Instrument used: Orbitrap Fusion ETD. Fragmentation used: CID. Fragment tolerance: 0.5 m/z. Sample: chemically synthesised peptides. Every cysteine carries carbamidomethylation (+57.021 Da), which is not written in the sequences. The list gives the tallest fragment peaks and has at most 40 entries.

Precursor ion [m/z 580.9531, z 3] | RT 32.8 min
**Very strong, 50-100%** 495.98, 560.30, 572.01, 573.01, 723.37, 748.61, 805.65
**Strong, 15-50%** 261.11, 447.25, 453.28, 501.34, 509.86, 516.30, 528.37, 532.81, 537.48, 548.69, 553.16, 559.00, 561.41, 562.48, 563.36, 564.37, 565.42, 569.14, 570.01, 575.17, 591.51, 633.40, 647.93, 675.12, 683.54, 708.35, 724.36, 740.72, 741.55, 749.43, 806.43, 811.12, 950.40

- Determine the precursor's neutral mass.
  Mass (neutral) 1739.837 Da, computed as (m/z − 1.00728) × 3.

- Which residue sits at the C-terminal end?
  That is lysine (K).

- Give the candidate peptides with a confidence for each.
    MNM[Oxidation]NLRELYLADNK (very high, 98%)

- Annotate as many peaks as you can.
  - y2, 261.11
- y4, 447.25
- y5, 560.30
- y6, 723.37
- y12(2+), 748.61
- y13(2+), 805.65
- y13(3+), 537.48
- b7(2+), 453.28
- b8(2+), 509.86
- b9(2+), 591.51
- b10(2+), 647.93
- b11(2+), 683.54
- b12(2+), 740.72
- parent-H2O(3+), 575.17
- y6+i, 724.36

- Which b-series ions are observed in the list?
  b7, b8, b9, b10, b11 and b12.

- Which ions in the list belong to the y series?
  y2, y4, y5, y6, y12 and y13.